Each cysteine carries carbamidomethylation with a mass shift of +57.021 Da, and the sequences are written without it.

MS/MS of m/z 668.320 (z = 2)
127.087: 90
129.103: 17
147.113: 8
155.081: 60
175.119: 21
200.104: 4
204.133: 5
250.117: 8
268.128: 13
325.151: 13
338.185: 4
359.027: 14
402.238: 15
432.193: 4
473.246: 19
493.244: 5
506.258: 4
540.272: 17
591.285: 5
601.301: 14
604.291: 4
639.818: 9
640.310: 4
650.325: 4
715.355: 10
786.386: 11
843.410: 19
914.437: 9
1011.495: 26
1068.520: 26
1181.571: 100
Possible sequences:
#1 GPP(+15.99)GPAGANGAP(+15.99)GQR, probability 75%
Measured neutral mass: 1334.625 Da
Peak labels: 127.087 -> a2+; 155.081 -> b2+; 175.119 -> y1+; 200.104 -> AGA internal; 250.117 -> b3-H2O+; 268.128 -> b3+; 325.151 -> b4+; 473.246 -> y4+; 493.244 -> b6+; 506.258 -> y11++; 591.285 -> y13++; 601.301 -> y6+; 639.818 -> y14++; 715.355 -> y7+; 786.386 -> y8+; 843.410 -> y9+; 914.437 -> y10+; 1011.495 -> y11+; 1068.520 -> y12+; 1181.571 -> y13+

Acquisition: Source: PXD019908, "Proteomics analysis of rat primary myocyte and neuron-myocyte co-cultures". The sample was prepared from Rattus norvegicus. Digestion of the proteins employed trypsin. The mass spectrometer used for acquisition was Q Exactive.